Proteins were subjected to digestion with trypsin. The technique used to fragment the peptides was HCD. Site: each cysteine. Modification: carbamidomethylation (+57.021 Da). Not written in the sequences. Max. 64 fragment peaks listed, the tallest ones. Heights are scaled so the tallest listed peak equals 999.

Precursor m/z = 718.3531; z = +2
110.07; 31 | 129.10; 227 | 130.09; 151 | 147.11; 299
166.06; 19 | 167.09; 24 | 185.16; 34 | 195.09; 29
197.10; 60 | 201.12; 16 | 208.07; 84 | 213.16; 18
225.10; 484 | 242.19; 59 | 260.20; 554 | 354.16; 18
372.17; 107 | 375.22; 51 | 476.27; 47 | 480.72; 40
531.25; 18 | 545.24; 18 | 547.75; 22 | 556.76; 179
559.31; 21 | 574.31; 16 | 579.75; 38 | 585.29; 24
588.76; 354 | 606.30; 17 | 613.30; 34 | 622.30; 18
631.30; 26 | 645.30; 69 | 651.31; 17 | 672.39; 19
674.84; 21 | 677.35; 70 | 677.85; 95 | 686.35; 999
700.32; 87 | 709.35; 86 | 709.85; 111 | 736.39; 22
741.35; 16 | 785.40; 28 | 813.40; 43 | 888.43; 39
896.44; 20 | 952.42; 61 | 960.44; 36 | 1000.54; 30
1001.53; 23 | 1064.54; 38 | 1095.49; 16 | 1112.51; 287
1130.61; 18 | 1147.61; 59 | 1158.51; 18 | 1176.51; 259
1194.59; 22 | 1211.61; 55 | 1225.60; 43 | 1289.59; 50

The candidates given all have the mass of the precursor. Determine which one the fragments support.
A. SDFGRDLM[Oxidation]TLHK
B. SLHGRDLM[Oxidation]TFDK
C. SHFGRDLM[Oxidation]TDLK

SHFGRDLM[Oxidation]TDLK, option C.

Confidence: secure, 99%
Ion assignments: 110.07 [imm(H)], 129.10 [y1-H2O], 130.09 [y1-NH3], 147.11 [y1], 197.10 [a2], 225.10 [b2], 242.19 [y2-H2O], 260.20 [y2], 354.16 [b3-H2O], 372.17 [b3], 375.22 [y3], 476.27 [y4], 480.72 [b8(2+)], 531.25 [b9(2+)], 559.31 [y5-CH4SO], 574.31 [y10-CH4SO(2+)], 579.75 [b10-H2O(2+)], 585.29 [b5], 588.76 [b10(2+)], 606.30 [y10(2+)], 645.30 [b11(2+)], 672.39 [y6-CH4SO], 674.84 [y11(2+)], 686.35 [p-CH4SO(2+)], 700.32 [b6], 709.35 [p-H2O(2+)], 709.85 [p-NH3(2+)], 736.39 [y6], 785.40 [a7], 813.40 [b7], 896.44 [b8-CH4SO], 960.44 [b8], 1000.54 [y9-CH4SO], 1064.54 [y9], 1112.51 [b10-CH4SO], 1147.61 [y10-CH4SO], 1176.51 [b10], 1194.59 [y10-NH3], 1211.61 [y10], 1225.60 [b11-CH4SO], 1289.59 [b11]